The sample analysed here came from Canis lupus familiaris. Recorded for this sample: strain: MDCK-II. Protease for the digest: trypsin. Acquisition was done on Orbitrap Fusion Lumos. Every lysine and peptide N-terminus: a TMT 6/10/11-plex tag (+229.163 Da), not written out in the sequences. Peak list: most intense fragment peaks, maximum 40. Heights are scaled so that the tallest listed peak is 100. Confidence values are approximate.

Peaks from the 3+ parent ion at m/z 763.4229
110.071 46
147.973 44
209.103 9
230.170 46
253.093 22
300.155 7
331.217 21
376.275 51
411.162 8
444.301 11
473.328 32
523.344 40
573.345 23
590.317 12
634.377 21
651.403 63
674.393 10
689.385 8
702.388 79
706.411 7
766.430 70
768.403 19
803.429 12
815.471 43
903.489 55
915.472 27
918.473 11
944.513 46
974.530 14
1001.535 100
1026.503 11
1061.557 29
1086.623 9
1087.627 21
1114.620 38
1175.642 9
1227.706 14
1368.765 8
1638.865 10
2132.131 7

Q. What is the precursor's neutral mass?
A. 2287.247 Da, found by subtracting 1.00728 from the m/z and multiplying the difference by 3.

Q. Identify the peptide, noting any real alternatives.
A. TIEEIEGLISAHDQFK [99%]

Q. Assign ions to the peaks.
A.
imm H	110.071
AH internal	209.103
tag ion	230.170
HD internal	253.093
IEG internal	300.155
b1	331.217
y1	376.275
SAHD internal	411.162
b2	444.301
y2	523.344
b3	573.345
y3-NH3	634.377
y3	651.403
a4	674.393
b4	702.388
y4	766.430
b5	815.471
y5	903.489
b6	944.513
y6	974.530
b7	1001.535
y7	1061.557
a8	1086.623
b8	1114.620
b9	1227.706

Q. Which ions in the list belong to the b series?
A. b1, b2, b3, b4, b5, b6, b7, b8 and b9.

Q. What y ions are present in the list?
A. y1, y2, y3, y4, y5, y6 and y7.